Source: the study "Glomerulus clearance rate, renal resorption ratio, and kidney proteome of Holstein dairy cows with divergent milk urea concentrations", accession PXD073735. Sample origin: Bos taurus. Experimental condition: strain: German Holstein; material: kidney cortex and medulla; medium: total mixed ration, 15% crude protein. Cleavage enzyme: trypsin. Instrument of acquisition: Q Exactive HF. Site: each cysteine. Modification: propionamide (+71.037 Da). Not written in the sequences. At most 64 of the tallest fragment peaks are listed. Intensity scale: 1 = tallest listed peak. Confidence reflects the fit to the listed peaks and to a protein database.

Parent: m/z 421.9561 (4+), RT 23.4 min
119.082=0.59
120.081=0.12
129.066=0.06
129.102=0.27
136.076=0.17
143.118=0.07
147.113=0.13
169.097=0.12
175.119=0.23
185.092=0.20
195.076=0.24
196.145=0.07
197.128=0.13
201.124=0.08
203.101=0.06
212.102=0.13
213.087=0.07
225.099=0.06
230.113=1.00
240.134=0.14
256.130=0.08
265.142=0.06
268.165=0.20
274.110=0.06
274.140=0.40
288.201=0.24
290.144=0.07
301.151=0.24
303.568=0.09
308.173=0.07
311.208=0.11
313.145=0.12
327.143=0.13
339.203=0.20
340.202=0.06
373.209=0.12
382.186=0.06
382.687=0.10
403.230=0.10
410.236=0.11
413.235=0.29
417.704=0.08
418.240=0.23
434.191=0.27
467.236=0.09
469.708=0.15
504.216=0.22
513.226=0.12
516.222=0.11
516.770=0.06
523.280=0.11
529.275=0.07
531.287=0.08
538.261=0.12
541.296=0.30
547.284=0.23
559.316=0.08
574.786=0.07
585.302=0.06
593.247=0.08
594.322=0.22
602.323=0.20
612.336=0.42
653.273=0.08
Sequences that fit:
1. HSQYHVDASLEKDR: almost certain, 99%
Mods: none | Formula: C71H109N23O25 | Monoisotopic mass: 1683.7965 Da | Mass error: -0.7 ppm | Explained intensity: 28% | Backbone bonds with an ion: 11 of 13 | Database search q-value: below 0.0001 | Protein's organism: Bos taurus | Neutral mass: 1683.795 Da | Residues the ladder does not order: H1-S2, Q3-Y4
Peak identities: immonium Y 136.076 | y1 175.119 | b2 225.099 | y4-H2O 2+ 265.142 | y4 2+ 274.140 | y2 290.144 | b5 2+ 327.143 | p-NH3 4+ 417.704 | y3 418.240 | b7 2+ 434.191 | y8 2+ 467.236 | b8 2+ 469.708 | b9-H2O 2+ 504.216 | b9 2+ 513.226 | b4 516.222 | y9 2+ 516.770 | y4-H2O 529.275 | y4 547.284 | y10 2+ 585.302 | b5 653.273